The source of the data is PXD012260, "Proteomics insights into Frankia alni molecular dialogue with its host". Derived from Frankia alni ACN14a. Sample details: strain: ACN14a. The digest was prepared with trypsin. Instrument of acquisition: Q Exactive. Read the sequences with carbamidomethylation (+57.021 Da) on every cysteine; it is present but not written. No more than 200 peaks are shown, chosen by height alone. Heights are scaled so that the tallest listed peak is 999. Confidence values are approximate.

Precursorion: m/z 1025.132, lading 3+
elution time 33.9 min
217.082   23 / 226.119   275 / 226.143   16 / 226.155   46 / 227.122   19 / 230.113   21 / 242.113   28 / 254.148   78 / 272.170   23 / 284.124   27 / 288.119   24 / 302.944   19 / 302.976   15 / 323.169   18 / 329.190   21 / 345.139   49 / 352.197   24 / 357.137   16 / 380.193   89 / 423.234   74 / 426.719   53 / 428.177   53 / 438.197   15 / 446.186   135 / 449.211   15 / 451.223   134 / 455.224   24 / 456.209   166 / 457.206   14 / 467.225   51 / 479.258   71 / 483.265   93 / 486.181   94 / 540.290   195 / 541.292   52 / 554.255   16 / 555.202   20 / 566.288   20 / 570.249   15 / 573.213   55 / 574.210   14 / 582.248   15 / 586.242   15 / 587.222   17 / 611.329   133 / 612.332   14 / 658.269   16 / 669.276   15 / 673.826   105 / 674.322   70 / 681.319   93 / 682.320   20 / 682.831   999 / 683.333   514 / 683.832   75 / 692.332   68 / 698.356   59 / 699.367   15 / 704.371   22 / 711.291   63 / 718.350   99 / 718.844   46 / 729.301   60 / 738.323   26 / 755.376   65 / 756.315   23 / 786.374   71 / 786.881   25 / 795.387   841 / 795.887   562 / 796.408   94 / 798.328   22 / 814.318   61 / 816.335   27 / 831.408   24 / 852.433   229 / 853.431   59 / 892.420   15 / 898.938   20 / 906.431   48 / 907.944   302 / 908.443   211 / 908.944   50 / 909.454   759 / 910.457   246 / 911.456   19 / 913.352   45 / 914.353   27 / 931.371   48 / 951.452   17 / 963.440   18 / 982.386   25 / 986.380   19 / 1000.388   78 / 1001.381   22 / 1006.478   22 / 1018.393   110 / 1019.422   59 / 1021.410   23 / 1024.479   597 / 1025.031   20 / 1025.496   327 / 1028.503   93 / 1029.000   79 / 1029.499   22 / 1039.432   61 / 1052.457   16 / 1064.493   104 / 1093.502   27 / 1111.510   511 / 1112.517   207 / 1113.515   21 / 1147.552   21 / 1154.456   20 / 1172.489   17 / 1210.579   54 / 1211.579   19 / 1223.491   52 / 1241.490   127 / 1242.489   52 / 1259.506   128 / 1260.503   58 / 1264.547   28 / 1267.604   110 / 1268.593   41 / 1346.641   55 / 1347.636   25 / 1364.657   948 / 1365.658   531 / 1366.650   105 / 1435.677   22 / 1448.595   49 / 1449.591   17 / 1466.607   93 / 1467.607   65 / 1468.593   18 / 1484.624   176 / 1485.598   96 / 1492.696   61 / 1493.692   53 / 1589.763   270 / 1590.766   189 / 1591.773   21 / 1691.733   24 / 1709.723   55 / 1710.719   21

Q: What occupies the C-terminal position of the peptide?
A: It is arginine (R).

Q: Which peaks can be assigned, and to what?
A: 272.170 y2+ +PR, 329.190 y3+ +G, 483.265 y5+ +PG, 540.290 y6+ +G, 611.329 y7+ +A, 698.356 y8+ +S, 755.376 y9+ +G, 852.433 y10+ +P, 426.719 y10++, 909.454 y11+ +G, 455.224 y11++, 1111.510 y13+ +SD, 1210.579 y14+ +V, 1267.604 y15+ +G, 1364.657 y16+ +P, 682.831 y16++, 1435.677 y17+ +A, 718.350 y17++, 1492.696 y18+ +G, 1589.763 y19+ +P, 795.387 y19++, 907.944 y22++ +PGA, 951.452 y23++ +S, 1028.503 y25++ +PG, 230.113 b3+ +SAA, 345.139 b4+ +D, 446.186 b5+ +T, 658.269 b7+ +PD, 729.301 b8+ +A, 816.335 b9+ +S, 931.371 b10+ +D, 1018.393 b11+ +S, 1172.489 b13+ +PG, 1259.506 b14+ +S, 1484.624 b17+ +PGA, 1709.723 b20+ +PGA, 681.319 y8-NH3+, 892.420 y11-NH3+, 1006.478 y12-H2O+, 1093.502 y13-H2O+, 1346.641 y16-H2O+, 673.826 y16-H2O++, 786.374 y19-H2O++, 898.938 y22-H2O++, 428.177 b5-H2O+, 711.291 b8-H2O+, 798.328 b9-H2O+, 913.352 b10-H2O+, 1000.388 b11-H2O+, 1154.456 b13-H2O+, 1241.490 b14-H2O+, 1466.607 b17-H2O+, 1691.733 b20-H2O+, 217.082 int DT, 226.119 int PGA, 242.113 int SPG, 254.148 int PGV, 284.124 int PDA, 288.119 int ADT, 323.169 int PGAP, 357.137 int DSPG, 380.193 int PGAPG, 456.209 int PGVSD, 467.225 int PGSPGA, 479.258 int PGAPGV, 486.181 int PDASD, 573.213 int PDASDS, 227.122 int PGA 13C, 541.292 y6+ 13C, 612.332 y7+ 13C, 674.322 y16-H2O++ 13C, 682.320 y8-NH3+ 13C, 683.333 y16++ 13C, 683.832 y16++ 13C2, 786.881 y19-H2O++ 13C, 795.887 y19++ 13C, 853.431 y10+ 13C, 908.443 y22++ 13C, 908.944 y22++ 13C2, 910.457 y11+ 13C, 911.456 y11+ 13C2, 914.353 b10-H2O+ 13C, 1029.000 y25++ 13C, 1029.499 y25++ 13C2, 1112.517 y13+ 13C, 1113.515 y13+ 13C2, 1211.579 y14+ 13C, 1242.489 b14-H2O+ 13C, 1260.503 b14+ 13C, 1347.636 y16-H2O+ 13C, 1365.658 y16+ 13C, 1366.650 y16+ 13C2, 1467.607 b17-H2O+ 13C, 1493.692 y18+ 13C, 1590.766 y19+ 13C, 1591.773 y19+ 13C2, 1710.719 b20+ 13C

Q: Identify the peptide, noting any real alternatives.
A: SAADTPDASDSPGSPGAPGAPGVSDGPGSAGPGGPR [0.99]

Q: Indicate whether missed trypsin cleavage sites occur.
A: No site was missed.